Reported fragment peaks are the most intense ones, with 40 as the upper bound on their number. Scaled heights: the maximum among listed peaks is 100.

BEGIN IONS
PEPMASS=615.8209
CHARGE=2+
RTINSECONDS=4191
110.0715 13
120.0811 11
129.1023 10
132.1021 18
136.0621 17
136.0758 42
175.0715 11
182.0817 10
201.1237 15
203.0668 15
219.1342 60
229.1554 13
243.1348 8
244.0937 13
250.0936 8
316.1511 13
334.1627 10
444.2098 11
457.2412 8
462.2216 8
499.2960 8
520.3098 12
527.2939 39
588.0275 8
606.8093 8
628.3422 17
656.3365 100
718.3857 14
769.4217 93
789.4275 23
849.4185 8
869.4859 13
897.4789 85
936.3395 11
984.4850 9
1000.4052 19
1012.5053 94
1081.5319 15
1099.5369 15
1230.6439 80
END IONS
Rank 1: RELQELQDSL, high, 99%
Modified residues: none
Formula: C51H87N15O20
Monoisotopic mass: 1229.6252 Da
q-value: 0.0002
Protein match: Nucleoprotein TPR (TPR, P12270)
Residues: 1233-1242
Stretches of unproven order: R1-Q4
Interpreted peaks: 132.1021 y_1; 219.1342 y_2; 334.1627 y_3; 462.2216 y_4; 527.2939 b_4; 656.3365 b_5; 769.4217 b_6; 897.4789 b_7; 1012.5053 b_8; 1099.5369 b_9; 201.1237 y_2-H2O; 316.1511 y_3-H2O; 444.2098 y_4-H2O; 1081.5319 b_9-H2O; 499.2960 a_4; 628.3422 a_5; 869.4859 a_7; 606.8093 prec-H2O^2+; 175.0715 DS-CO internal; 203.0668 DS internal; 243.1348 EL internal; 244.0937 QD internal

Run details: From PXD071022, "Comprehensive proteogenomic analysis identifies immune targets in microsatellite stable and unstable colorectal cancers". The sample originates from Homo sapiens. Recorded for this sample: material: primary tumor tissue (large intestine); clinical group: colorectal adenocarcinoma; extract: HLA class I peptides (W6/32 immunoprecipitation). Note that the peptides were measured with no protease digestion. These spectra were measured on Orbitrap Ascend.